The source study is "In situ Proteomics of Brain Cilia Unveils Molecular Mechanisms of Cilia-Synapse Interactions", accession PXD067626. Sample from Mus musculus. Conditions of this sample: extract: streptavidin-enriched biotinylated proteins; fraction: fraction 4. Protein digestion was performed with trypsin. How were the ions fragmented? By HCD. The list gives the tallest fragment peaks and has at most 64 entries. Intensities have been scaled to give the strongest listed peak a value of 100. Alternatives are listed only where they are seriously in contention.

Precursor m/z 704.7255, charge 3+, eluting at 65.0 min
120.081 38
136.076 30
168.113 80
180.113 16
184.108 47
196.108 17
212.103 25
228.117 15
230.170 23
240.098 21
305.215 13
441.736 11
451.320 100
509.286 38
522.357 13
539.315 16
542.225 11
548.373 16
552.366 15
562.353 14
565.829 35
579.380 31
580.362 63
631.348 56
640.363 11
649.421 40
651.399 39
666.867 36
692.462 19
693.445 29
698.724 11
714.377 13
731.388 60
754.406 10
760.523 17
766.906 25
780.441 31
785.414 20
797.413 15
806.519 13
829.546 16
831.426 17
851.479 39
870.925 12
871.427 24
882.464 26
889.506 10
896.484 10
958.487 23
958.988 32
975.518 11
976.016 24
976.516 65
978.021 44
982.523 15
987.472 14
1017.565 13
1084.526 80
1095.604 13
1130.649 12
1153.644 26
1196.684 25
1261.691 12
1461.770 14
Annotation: y1 at 451.320 | y2 at 580.362 | b10++ at 731.388 | b8++ at 631.348 | y3 at 651.399 | y5 at 851.479 | b6++ at 509.286 | b9++ at 666.867 | b7++ at 565.829 | y4 at 780.441 | b11++ at 766.906 | b12++ at 831.426 | y6 at 982.523 | y2-H2O at 562.353 | b10 at 1461.770 | b6 at 1017.565 | cleaved tag at 305.215 | y7 at 1095.604 | b8 at 1261.691 | b7 at 1130.649 | precursor-H2O+++ at 698.724 | b5 at 889.506
Putative peptide: [TMTpro]-EREAVQLMAEAEK[TMTpro]
How sure: secure, 98%
Mods: a TMTpro tag on the N-terminus and a TMTpro tag on K13
Calculated monoisotopic mass: 2111.1542 Da
Error: +0.2 ppm
Explained intensity: 39%
Bonds covered: 8 of 12
Protein: Beta-soluble NSF attachment protein (Napb, P28663)
Protein positions: 7-19
Neutral mass: 2111.155 Da
Order taken from the database: E1-V5